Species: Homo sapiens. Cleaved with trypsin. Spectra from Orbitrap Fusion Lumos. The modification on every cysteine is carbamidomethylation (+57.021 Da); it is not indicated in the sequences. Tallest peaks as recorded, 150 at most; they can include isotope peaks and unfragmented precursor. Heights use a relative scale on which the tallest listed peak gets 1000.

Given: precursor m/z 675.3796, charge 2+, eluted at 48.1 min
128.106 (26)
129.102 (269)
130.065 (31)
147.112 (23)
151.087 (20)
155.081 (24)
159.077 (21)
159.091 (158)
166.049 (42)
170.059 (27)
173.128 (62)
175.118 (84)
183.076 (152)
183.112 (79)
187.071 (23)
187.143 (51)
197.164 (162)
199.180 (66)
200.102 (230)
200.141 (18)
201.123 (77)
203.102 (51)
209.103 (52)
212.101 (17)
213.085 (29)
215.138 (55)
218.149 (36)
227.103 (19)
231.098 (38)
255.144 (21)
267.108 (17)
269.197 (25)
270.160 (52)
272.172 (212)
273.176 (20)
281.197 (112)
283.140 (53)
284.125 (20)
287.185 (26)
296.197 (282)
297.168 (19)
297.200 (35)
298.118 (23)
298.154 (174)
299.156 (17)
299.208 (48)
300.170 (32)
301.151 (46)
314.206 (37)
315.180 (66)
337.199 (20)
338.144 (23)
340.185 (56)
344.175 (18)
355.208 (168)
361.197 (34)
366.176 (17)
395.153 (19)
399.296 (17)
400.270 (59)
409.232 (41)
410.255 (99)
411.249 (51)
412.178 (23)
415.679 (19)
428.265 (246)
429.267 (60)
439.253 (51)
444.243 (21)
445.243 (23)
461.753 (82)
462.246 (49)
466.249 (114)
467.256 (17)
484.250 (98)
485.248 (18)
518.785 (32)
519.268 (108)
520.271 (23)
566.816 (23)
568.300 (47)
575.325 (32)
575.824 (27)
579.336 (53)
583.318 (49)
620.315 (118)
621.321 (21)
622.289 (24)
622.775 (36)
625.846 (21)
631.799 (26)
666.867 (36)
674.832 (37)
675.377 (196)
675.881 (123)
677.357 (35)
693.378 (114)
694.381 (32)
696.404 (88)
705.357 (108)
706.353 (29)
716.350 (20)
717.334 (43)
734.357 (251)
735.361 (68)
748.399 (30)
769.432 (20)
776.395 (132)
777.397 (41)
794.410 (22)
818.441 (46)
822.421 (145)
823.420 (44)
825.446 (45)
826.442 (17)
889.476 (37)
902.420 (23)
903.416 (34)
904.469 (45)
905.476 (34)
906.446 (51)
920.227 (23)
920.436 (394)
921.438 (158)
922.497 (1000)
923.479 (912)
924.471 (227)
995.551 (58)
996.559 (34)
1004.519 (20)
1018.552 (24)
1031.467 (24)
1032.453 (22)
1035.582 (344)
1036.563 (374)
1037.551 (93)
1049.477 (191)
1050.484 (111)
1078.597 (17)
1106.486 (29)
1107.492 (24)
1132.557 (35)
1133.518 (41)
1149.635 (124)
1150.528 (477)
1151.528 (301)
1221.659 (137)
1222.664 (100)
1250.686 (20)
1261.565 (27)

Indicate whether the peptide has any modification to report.
No, none.

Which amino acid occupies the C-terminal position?
R, that is, arginine.

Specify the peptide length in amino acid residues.
12 residues long.

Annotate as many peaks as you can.
175.12 y1+ +R
272.17 y2+ +P
409.23 y3+ +H
466.25 y4+ +G
579.34 y5+ +L
693.38 y6+ +N
822.42 y7+ +E
923.48 y8+ +T
462.25 y8++
1036.56 y9+ +I
518.79 y9++
1149.64 y10+ +L
575.33 y10++
1250.69 y11+ +T
625.85 y11++
201.12 b2+ +VT
314.21 b3+ +L
1078.60 b10+
255.14 y2-NH3+
906.45 y8-NH3+
1018.55 y9-H2O+
566.82 y10-NH3++
183.11 b2-H2O+
296.20 b3-H2O+
173.13 a2+
666.87 p-NH3++
675.38 p++
429.27 TLIT internal
273.18 y2+ isotope
297.20 b3-H2O+ isotope
467.26 y4+ isotope
575.82 y10++ isotope
675.88 p++ isotope
694.38 y6+ isotope
823.42 y7+ isotope

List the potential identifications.
VTLITENLGHPR, probability 99%
Another precursor seems to contribute: KWLPELVEHAK [z=2] - y1+ 147.11, y2+ 218.15, b2+ 315.18, y3+ 355.21, b3+ 428.27, y4+ 484.25, y5+ 583.32, y6+ 696.40, y7+ 825.45, y8+ 922.50, b8+ 995.55, y9+ 1035.58, y10+ 1221.66